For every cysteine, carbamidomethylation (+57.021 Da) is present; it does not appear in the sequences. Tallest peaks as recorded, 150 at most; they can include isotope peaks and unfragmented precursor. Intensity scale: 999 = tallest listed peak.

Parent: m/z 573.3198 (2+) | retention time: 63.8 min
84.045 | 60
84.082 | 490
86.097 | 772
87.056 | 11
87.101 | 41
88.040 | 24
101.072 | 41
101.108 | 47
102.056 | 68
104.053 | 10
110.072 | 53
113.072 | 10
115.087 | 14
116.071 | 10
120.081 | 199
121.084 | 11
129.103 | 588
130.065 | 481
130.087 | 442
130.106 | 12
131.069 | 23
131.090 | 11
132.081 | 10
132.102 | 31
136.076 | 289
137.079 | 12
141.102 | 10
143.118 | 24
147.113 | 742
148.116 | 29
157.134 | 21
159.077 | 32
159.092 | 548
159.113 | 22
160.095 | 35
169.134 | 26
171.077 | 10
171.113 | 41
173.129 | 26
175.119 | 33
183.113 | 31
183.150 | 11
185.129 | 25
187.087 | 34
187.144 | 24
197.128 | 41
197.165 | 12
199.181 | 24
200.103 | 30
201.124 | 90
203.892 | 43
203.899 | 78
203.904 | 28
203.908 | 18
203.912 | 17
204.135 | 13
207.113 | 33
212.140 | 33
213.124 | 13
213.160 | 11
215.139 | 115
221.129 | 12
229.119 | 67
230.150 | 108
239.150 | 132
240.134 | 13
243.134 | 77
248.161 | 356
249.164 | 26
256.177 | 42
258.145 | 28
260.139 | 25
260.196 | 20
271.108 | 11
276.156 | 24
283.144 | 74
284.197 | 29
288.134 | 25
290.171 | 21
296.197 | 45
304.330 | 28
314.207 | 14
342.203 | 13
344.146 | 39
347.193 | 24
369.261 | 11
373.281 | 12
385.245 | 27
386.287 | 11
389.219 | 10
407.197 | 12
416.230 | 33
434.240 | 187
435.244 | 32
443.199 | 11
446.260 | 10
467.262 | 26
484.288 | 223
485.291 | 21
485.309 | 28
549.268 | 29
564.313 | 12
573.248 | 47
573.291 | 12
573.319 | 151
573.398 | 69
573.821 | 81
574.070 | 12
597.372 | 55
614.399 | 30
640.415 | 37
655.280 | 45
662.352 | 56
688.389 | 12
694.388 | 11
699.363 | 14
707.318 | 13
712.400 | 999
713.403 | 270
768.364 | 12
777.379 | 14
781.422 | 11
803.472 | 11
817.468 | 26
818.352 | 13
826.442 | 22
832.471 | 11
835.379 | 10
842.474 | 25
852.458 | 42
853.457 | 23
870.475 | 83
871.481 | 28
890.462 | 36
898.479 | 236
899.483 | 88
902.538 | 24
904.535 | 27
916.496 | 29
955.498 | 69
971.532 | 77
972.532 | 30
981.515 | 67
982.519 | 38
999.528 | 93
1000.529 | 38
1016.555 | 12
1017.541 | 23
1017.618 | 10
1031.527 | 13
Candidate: VRLDIDWTK
Probability: 0.99
Mods: none; Error: +0.9 ppm; Explained intensity: 68%; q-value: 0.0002; Neutral mass: 1144.625 Da
Peaks accounted for: 712.400 b6 | 86.097 L/I immonium | 147.113 y1 | 129.103 y1-H2O | 159.092 W immonium | 84.082 K-NH3 immonium | 130.087 y1-NH3 | 248.161 y2 | 713.403 b6 13C | 898.479 b7 | 484.288 b4 | 434.240 y3 | 573.319 p++ | 239.150 b2-NH3 | 230.150 y2-H2O | 999.528 b8 | 201.124 internal-LD-CO | 899.483 b7 13C | 573.821 p++ 13C | 971.532 a8 | 981.515 b8-H2O | 229.119 internal-LD | 662.352 y5 | 597.372 b5 | 101.108 K immonium | 256.177 b2 | 87.101 L/I immonium 13C | 344.146 internal-DID | 1000.529 b8 13C | 982.519 b8-H2O 13C | 890.462 y7 | 160.095 W immonium 13C | 416.230 y3-H2O | 435.244 y3 13C | 972.532 a8 13C | 549.268 y4 | 148.116 y1 13C | 249.164 y2 13C | 467.262 b4-NH3 | 288.134 internal-WT | 260.139 internal-WT-CO | 88.040 D immonium | 485.291 b4 13C | 777.379 y6 | 342.203 internal-LDI | 130.106 y1-H2O 13C | 564.313 p-H2O++ | 694.388 b6-H2O | 131.090 y1-NH3 13C | 369.261 b3

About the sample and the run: Peptides were generated by digestion with trypsin. Measured on Q Exactive.